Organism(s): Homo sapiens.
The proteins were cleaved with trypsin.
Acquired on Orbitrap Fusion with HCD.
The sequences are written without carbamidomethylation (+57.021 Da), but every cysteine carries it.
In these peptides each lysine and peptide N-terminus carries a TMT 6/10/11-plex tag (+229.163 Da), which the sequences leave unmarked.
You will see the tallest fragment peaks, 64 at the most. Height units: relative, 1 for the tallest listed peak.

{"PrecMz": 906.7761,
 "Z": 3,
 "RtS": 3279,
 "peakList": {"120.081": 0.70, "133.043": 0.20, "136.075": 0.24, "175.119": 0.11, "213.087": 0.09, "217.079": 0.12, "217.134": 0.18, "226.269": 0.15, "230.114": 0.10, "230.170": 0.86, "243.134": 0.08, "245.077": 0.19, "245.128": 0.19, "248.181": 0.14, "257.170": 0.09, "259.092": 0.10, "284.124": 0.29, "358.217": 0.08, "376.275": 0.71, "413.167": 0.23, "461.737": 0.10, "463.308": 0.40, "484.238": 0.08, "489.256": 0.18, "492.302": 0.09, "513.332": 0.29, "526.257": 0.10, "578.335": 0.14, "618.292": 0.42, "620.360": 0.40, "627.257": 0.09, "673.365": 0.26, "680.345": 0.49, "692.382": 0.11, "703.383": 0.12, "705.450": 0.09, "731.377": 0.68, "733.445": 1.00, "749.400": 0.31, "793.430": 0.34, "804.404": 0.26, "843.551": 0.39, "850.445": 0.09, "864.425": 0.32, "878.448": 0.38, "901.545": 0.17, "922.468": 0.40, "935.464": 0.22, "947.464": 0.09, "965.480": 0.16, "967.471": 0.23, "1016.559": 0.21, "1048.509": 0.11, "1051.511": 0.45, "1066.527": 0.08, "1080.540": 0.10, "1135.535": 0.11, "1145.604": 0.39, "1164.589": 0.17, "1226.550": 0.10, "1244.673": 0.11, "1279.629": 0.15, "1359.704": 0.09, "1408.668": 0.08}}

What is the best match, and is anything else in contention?
SFTDLEELDETELYMCHK
Match confidence: 0.99

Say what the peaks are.
F immonium at 120.08 | C(cam) immonium at 133.04 | Y immonium at 136.08 | tag ion at 230.17 | y2²⁺ at 257.17 | y1 at 376.28 | y5²⁺ at 484.24 | y2 at 513.33 | y3 at 673.37 | b4 at 680.35 | b5 at 793.43 | y4 at 804.40 | b6 at 922.47 | y5 at 967.47 | b7 at 1051.51 | y6 at 1080.54 | b8 at 1164.59 | b9 at 1279.63 | b10 at 1408.67

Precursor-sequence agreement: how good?
m/z calculated: 906.7729. Resulting error: +3.5 ppm.